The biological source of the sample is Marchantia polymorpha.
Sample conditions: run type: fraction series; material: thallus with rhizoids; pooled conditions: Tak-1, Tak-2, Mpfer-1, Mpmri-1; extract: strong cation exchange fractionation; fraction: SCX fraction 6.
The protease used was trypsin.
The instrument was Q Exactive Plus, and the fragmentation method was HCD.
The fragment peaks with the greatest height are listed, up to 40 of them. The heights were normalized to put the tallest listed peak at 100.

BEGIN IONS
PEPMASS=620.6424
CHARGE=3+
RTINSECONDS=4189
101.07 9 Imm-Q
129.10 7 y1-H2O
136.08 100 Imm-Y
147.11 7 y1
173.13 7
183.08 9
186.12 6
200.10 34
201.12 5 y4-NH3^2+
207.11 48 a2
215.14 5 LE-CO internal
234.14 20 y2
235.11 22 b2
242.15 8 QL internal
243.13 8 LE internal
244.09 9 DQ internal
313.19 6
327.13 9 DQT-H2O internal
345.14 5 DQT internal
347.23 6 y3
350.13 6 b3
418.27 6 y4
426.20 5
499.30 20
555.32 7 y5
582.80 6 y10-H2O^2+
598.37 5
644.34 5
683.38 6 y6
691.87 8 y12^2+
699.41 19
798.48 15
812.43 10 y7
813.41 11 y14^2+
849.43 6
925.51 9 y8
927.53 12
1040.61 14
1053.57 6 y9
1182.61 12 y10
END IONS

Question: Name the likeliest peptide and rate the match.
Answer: YADQTVEQLEQHAISK, 99%
Another precursor seems to contribute: AQLEVTVPQVR, 2+, precursor 620.36. Ions: 200.10 is b2 | 313.19 is b3 | 499.30 is y4 | 598.37 is y5 | 699.41 is y6 | 798.48 is y7 | 927.53 is y8 | 1040.61 is y9